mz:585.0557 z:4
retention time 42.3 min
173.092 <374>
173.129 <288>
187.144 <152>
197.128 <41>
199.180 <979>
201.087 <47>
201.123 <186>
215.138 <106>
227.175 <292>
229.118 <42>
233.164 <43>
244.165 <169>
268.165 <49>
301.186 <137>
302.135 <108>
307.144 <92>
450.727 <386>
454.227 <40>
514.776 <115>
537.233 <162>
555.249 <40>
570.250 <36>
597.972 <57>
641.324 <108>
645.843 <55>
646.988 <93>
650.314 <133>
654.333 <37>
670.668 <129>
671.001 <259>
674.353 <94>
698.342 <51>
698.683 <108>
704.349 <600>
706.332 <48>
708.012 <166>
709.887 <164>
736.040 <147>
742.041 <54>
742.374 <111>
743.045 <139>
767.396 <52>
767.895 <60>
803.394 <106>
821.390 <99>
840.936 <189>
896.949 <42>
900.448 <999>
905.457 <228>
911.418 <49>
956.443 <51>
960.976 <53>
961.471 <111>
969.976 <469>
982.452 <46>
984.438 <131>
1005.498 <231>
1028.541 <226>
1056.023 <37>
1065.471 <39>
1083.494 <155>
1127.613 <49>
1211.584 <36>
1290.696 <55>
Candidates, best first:
- ILTAEEFDKYVKPEEMLGPK [99%]
Formula: C107H169N23O33S
Share of listed intensity explained: 75%
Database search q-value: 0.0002
Observed mass: 2336.194 Da
Fragment annotation:
mz,ion
173.092,internal-TA
187.144,internal-LT-CO
197.128,internal-LT-H2O
199.180,a2
201.087,internal-AE
215.138,internal-LT
227.175,b2
244.165,y2
268.165,internal-LGP
301.186,y3
302.135,internal-TAE
450.727,y8^2
514.776,y9^2
645.843,y11^2
646.988,y16^3
670.668,y17^3
671.001,y17^3 13C
674.353,y6
698.683,b18^3
704.349,y18^3
709.887,y12^2
742.041,y19^3
742.374,y19^3 13C
767.396,y13^2
767.895,y13^2 13C
803.394,y7
840.936,y14^2
896.949,b15^2
900.448,y8
905.457,y15^2
960.976,y16-H2O^2
961.471,y16-NH3^2
969.976,y16^2
1005.498,y17^2
1028.541,y9
1056.023,y18^2
1127.613,y10

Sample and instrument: The sample: material: salivary glands (mature females); extract: soluble protein, trypsin digest. enzyme=trypsin. Mass spectrometer: Q Exactive Plus.